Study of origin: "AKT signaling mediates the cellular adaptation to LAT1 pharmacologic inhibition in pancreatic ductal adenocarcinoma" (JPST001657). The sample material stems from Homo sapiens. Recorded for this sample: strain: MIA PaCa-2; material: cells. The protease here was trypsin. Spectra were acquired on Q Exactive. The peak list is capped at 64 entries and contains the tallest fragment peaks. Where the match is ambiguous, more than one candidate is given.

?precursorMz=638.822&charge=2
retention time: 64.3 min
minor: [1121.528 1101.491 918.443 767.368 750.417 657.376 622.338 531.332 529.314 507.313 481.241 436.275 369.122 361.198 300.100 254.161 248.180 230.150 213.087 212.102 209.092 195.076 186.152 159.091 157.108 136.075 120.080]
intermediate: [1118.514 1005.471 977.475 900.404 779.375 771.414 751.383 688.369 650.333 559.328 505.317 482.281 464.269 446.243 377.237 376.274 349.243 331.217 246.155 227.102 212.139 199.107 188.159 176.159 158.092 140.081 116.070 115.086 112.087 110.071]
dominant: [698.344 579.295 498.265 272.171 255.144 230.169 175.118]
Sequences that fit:
1) [+229.1629]-FSN[+0.9840]AEPEPR [99%]
Modified residues: a TMT 6/10/11-plex tag on the N-terminus and deamidation on N3
Molecular formula: C53[13C]4H86N13[15N]O19
Monoisotopic mass: 1275.6298 Da
Share of listed intensity explained: 70%
Bonds covered: 7 of 8
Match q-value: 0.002
Organism: Homo sapiens
Measured neutral mass: 1275.629 Da
Order not fixed by the main ion series: P6-E7
Fragment assignments:
- imm(R-NH3), 112.087
- imm(F), 120.080
- y1-H2O, 157.108
- y1-NH3, 158.092
- y1, 175.118
- int. EP-CO, 199.107
- int. EP-H2O, 209.092
- int. EP, 227.102
- cleaved tag, 230.169
- y2-H2O, 254.161
- y2-NH3, 255.144
- y2, 272.171
- a1, 349.243
- b1, 377.237
- a2, 436.275
- b2, 464.269
- y4-NH3, 481.241
- y4, 498.265
- b3, 579.295
- a4, 622.338
- b4, 650.333
- y6, 698.344
- a5, 751.383
- b5, 779.375
- y8, 900.404
- a7, 977.475
- b7, 1005.471